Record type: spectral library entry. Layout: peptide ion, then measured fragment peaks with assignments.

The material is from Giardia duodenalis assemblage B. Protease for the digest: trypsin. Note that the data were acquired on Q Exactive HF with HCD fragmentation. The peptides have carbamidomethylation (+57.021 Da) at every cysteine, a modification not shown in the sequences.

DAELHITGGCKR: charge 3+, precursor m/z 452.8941
102.055 <144> (imm(E))
110.072 <382> (imm(H))
120.081 <132>
129.102 <127>
141.066 <181>
147.113 <93>
159.076 <999> (a2)
175.119 <183> (y1)
187.072 <384> (b2)
187.145 <72> (IT-CO internal)
215.139 <96> (IT internal)
216.235 <243>
216.262 <110>
223.155 <210> (LH-CO internal)
237.124 <117>
251.151 <387> (LH internal)
289.147 <71> (y5^2)
294.109 <125>
301.185 <109>
302.333 <147>
316.114 <100> (b3)
331.198 <75>
347.859 <93> (y9^3)
358.208 <288>
362.182 <160> (ELH-H2O internal)
380.191 <209> (ELH internal)
384.870 <96>
395.201 <318>
396.214 <109> (y7^2)
435.197 <349>
464.743 <571> (y8^2)
506.283 <89>
521.287 <284> (y9^2)
542.291 <92>
576.798 <194> (y10-H2O^2)
577.293 <349> (y5)
585.807 <179> (y10^2)
678.335 <659> (y6)
692.338 <146>
791.418 <413> (y7)
Probability correct: 0.99

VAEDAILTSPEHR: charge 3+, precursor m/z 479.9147
101.071 <118>
102.056 <102> (imm(E))
104.053 <79>
110.072 <329> (imm(H))
120.081 <396>
129.102 <999>
130.086 <186>
136.075 <203>
143.118 <342> (a2)
147.112 <304>
156.077 <136>
157.096 <149>
157.134 <80>
159.077 <123>
171.113 <277> (b2)
175.119 <280> (y1)
183.113 <104>
187.144 <671>
199.181 <110>
200.140 <114>
201.124 <84>
215.139 <210>
216.861 <196>
216.885 <104>
229.118 <80>
244.167 <100>
302.322 <98>
316.116 <139> (AED internal)
368.218 <89>
470.767 <129>
538.274 <178> (y4)
555.292 <91>
574.328 <90>
590.810 <139>
625.306 <129> (y5)
726.355 <223> (y6)
730.380 <85>
744.293 <132>
839.443 <196> (y7)
845.473 <141>
Probability correct: 0.99

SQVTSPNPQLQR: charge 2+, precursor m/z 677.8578
101.071 <103> (imm(Q))
105.066 <159>
110.071 <162>
129.102 <475>
130.087 <60>
133.043 <62>
136.076 <298>
147.113 <122>
157.098 <58>
175.119 <222> (y1)
181.060 <90>
199.072 <62> (b2-NH3)
201.123 <163> (VT internal)
216.098 <999> (b2)
218.151 <61>
226.119 <58> (PQ internal)
229.118 <65>
244.129 <62>
267.116 <69>
303.177 <62> (y2)
315.166 <170> (b3)
629.289 <74>
641.373 <123> (y5)
668.303 <59>
668.792 <75>
704.342 <180>
733.380 <66>
748.335 <68>
818.386 <93>
819.378 <118>
852.466 <495> (y7)
898.405 <64>
939.501 <234> (y8)
948.431 <54>
999.451 <70>
1040.546 <432> (y9)
1061.510 <63>
1064.492 <53>
1111.497 <56>
1139.617 <207> (y10)
Probability correct: 0.99

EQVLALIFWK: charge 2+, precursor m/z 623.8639
102.055 <283> (a1)
110.072 <177>
120.081 <366> (imm(F))
129.066 <503>
129.102 <243> (y1-H2O)
130.086 <118> (y1-NH3)
136.076 <151>
147.076 <206>
147.113 <258> (y1)
159.092 <152> (imm(W))
167.056 <174>
185.128 <112> (LA internal)
185.165 <118>
212.103 <122>
221.086 <173>
225.043 <333>
239.095 <691>
240.098 <999> (b2-H2O)
241.081 <94> (b2-NH3)
258.109 <584> (b2)
295.103 <276>
298.212 <264> (LAL internal)
299.061 <203>
302.338 <172>
311.172 <338>
333.191 <505> (y2)
334.154 <91> (FW internal)
339.166 <718> (b3-H2O)
357.177 <104> (b3)
369.121 <172>
445.280 <116> (ALIF internal)
452.251 <169> (b4-H2O)
480.260 <564> (y3)
523.291 <170> (b5-H2O)
593.343 <219> (y4)
706.429 <302> (y5)
777.465 <491> (y6)
890.549 <432> (y7)
989.619 <191> (y8)
990.610 <104>
Probability correct: 0.99